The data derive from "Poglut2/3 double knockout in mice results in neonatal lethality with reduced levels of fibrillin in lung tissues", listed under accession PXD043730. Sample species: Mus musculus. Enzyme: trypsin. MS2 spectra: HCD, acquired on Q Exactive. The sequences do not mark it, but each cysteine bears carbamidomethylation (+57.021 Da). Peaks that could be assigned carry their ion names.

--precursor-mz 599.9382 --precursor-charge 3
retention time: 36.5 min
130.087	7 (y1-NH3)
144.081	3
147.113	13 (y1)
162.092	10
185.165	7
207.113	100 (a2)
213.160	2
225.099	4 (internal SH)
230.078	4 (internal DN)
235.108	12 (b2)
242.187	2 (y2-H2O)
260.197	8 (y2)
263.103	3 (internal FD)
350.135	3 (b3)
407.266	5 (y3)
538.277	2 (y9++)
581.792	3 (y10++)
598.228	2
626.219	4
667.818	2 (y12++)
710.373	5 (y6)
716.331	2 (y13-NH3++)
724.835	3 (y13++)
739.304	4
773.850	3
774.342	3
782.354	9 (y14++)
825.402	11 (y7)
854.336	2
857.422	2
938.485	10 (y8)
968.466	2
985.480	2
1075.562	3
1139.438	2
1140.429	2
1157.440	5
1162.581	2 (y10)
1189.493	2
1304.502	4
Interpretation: SFDNGDSHLDSSEFLK (0.99)
Modified residues: none
Precursor mass error: +4.1 ppm
Intensity explained: 77%
Source protein: Follistatin-related protein 1 (Fstl1, Q62356)
Residues: 153-168
Species: Mus musculus
Observed mass: 1796.793 Da
Order not shown by the fragments: S1-F2, G5-D6, S11-E13